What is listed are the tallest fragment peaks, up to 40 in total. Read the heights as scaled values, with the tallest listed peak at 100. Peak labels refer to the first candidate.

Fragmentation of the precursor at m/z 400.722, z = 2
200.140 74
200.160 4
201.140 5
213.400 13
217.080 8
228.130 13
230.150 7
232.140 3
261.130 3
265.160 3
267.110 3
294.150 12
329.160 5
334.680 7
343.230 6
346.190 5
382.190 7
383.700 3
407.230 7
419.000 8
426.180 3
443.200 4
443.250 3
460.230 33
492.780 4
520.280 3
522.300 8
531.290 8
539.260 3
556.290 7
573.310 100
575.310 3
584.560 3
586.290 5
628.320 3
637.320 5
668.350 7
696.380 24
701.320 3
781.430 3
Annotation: 232.140: y2; 346.190: y3; 460.230: y4; 573.310: y5; 228.130: b2; 329.160: y3-NH3; 443.200: y4-NH3; 556.290: y5-NH3; 200.140: a2
Best hit: NILNNGR 95%
Matched intensity: 57%
Bond coverage: 4 of 6
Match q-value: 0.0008
From protein: Very long-chain specific acyl-CoA dehydrogenase, mitochondrial (Acadvl, P45953)
Protein's organism: Rattus norvegicus
Measured neutral mass: 799.429 Da
Cleavage: one end was not made by the enzyme

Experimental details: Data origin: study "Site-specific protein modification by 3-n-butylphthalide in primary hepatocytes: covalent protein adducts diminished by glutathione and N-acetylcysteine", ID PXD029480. Sample source (organism): Rattus norvegicus. Enzyme: trypsin. Which instrument? Q Exactive HF-X.